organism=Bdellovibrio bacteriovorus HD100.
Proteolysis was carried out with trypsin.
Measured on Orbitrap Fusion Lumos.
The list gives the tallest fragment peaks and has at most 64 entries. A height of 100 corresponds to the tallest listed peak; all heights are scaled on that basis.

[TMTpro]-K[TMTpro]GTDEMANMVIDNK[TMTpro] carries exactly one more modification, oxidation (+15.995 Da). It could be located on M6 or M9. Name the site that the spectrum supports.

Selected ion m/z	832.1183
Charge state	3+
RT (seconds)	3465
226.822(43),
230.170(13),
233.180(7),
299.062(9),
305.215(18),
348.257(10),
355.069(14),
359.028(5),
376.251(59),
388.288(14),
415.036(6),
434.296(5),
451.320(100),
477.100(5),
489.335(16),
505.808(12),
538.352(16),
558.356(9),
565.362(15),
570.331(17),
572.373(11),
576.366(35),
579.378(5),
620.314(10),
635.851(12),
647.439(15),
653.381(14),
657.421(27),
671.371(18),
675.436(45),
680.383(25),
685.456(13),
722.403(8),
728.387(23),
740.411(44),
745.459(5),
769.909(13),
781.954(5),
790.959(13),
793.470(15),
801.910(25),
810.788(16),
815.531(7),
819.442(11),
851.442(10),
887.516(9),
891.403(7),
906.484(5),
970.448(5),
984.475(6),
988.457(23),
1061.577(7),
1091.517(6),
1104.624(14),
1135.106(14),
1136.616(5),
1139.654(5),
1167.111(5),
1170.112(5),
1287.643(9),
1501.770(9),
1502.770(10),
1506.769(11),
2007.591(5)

M9 bears the modification, and the peptide is [TMTpro]-K[TMTpro]GTDEMANM[Oxidation]VIDNK[TMTpro]. When tested against b6++ at 635.851, b7++ at 671.371 and b8++ at 728.387, the placement at M9 holds and the placement at M6 does not.

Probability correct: 0.99
Fragment ions: whole tag 305.215; y1-NH3+ 434.296; y1+ 451.320; b4++ 505.808; y2+ 565.362; b5++ 570.331; b6++ 635.851; b7++ 671.371; y3+ 680.383; b8++ 728.387; y4+ 793.470; b9++ 801.910; prec-CH4SO+++ 810.788; b10++ 851.442; b5+ 1139.654